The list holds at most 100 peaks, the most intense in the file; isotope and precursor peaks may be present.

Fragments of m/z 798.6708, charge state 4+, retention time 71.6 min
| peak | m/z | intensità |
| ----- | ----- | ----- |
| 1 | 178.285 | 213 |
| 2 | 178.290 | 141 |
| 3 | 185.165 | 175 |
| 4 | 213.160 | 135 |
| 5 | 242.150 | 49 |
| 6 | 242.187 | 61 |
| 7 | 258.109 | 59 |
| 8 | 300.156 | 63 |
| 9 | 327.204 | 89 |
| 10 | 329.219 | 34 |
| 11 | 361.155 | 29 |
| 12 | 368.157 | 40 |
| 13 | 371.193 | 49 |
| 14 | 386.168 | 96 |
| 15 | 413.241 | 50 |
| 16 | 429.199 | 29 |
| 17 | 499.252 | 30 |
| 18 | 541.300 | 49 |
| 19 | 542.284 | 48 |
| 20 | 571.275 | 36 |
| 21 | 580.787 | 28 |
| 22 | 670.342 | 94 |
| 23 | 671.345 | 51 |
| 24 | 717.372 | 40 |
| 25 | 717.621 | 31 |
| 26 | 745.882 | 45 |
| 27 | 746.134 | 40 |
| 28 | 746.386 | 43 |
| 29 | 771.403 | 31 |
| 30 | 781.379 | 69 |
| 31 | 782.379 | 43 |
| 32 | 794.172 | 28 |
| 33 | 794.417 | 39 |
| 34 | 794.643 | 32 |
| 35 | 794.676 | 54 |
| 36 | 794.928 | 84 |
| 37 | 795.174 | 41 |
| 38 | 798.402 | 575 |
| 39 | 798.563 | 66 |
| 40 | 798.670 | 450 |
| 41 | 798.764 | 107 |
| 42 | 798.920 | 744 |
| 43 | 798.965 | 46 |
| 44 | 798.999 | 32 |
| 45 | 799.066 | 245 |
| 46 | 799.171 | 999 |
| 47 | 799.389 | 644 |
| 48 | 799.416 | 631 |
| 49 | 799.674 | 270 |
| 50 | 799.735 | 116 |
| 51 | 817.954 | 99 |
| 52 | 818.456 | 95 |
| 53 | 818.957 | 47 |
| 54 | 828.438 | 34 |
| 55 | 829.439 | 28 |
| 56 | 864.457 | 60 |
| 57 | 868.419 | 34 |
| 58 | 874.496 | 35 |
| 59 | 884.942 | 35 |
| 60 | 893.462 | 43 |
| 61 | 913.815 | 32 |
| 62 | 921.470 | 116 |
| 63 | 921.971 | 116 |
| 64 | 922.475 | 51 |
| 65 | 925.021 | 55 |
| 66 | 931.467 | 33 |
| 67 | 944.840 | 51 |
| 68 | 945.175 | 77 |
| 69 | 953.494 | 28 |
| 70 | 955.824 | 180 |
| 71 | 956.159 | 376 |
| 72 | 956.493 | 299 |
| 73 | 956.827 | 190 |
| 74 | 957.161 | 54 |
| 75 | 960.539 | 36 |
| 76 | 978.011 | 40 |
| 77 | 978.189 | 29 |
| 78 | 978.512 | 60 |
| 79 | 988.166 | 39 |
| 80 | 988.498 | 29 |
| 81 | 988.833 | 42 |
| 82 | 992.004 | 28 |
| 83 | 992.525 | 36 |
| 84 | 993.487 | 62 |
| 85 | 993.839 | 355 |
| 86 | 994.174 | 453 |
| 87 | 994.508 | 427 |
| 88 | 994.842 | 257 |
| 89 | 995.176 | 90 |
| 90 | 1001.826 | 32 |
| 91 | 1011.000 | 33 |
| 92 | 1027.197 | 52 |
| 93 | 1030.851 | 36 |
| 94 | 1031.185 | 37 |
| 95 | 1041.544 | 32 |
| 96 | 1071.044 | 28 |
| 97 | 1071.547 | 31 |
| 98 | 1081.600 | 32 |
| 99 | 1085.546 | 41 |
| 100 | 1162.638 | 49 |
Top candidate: LVNPEELKQDAIDAVEQHGIVFIDE(me)IDK (20%) or LVNPEELKQDAIDAVEQHGIVFID(me)EIDK (10%) or LVNPEELKQDAIDAVEQHGIVFIDEID(me)K (10%)
The peaks do not settle the modification site.
Fragment ions, taking the likeliest candidate:
798.920 → precursor⁴⁺ M+1
994.174 → y26³⁺ M+1
798.670 → precursor⁴⁺
994.508 → y26³⁺ M+2
956.159 → y25³⁺ M+1
993.839 → y26³⁺
956.493 → y25³⁺ M+2
994.842 → y26³⁺ M+3
956.827 → y25³⁺ M+3
955.824 → y25³⁺
185.165 → a2
213.160 → b2
921.470 → y16²⁺
921.971 → y16²⁺ M+1
327.204 → b3
300.156 → DAI internal
978.512 → y17²⁺ M+1
922.475 → y16²⁺ M+2
371.193 → AIDA internal
1162.638 → y10
893.462 → y7
978.011 → y17²⁺
794.417 → precursor-NH3⁴⁺
992.525 → y8
828.438 → y14²⁺
1071.547 → y19²⁺ M+1
794.172 → precursor-H2O⁴⁺
1071.044 → y19²⁺

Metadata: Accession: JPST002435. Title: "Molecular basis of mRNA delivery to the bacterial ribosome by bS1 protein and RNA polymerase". Species of origin: Escherichia coli. The sample: fraction: peptide SEC fraction 6. Proteolysis: trypsin. Fragmentation: HCD; instrument: Orbitrap Fusion Lumos.